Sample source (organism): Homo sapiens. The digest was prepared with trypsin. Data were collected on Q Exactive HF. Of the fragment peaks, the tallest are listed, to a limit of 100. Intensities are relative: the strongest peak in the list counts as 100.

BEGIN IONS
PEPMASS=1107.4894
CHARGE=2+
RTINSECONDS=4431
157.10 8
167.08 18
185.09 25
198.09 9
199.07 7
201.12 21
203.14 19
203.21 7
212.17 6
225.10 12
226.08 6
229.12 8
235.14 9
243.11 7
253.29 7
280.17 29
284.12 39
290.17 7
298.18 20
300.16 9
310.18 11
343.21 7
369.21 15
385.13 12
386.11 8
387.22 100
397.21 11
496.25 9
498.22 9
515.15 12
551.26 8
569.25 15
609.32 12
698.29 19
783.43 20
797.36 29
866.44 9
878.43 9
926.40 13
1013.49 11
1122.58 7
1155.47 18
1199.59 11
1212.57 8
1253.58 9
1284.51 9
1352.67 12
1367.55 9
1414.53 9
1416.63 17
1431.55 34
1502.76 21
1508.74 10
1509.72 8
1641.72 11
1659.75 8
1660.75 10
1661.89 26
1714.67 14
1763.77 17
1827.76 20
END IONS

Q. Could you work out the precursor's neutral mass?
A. 2212.964 Da, which is the difference m/z − 1.00728 multiplied by 2.

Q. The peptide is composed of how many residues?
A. A total of 20 residues.

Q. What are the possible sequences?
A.
  SHC(cam)IAEVENDEM(ox)PADLPSLA (prob. 99%)

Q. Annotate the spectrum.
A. 203.14 -> y2, 290.17 -> y3, 387.22 -> y4, 783.43 -> y8, 225.10 -> b2, 385.13 -> b3, 498.22 -> b4, 569.25 -> b5, 698.29 -> b6, 797.36 -> b7, 926.40 -> b8, 1155.47 -> b10, 1284.51 -> b11, 1431.55 -> b12, 1714.67 -> b15, 1827.76 -> b16, 369.21 -> y4-18, 1367.55 -> b12-64, 1414.53 -> b12-17, 1763.77 -> b16-64, 157.10 -> int PS-28, 167.08 -> int PS-18, 185.09 -> int PS, 201.12 -> int SL, 229.12 -> int EV, 280.17 -> int LPS-18, 284.12 -> int PAD, 298.18 -> int LPS, 300.16 -> int AEV, 397.21 -> int PADL

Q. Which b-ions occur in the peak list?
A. b2, b3, b4, b5, b6, b7, b8, b10, b11, b12, b15 and b16.